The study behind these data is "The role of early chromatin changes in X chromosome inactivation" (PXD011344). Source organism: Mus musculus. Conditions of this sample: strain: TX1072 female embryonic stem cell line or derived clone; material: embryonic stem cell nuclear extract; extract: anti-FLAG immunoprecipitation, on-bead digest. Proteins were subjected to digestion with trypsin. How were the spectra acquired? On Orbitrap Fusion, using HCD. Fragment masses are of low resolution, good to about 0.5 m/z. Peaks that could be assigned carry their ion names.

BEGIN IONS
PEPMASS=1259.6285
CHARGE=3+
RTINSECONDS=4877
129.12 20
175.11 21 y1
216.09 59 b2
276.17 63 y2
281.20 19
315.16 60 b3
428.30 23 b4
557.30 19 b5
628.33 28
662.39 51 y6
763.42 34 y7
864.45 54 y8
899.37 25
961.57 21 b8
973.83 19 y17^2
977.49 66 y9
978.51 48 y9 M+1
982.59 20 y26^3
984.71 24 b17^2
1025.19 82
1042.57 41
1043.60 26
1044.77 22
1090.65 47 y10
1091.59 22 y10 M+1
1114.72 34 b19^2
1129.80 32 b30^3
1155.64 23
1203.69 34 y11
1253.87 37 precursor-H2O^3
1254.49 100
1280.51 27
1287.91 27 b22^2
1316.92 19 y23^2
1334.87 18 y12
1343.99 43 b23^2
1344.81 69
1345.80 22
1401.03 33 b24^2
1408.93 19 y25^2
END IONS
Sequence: SQVIEKFEALDIEKAEHMETNMLILTTPSSDTR (confidence 99%)
Monoisotopic mass: 3775.8648 Da; Mass error: -0.3 ppm; Intensity explained: 65%; Cleavages seen: 20 of 32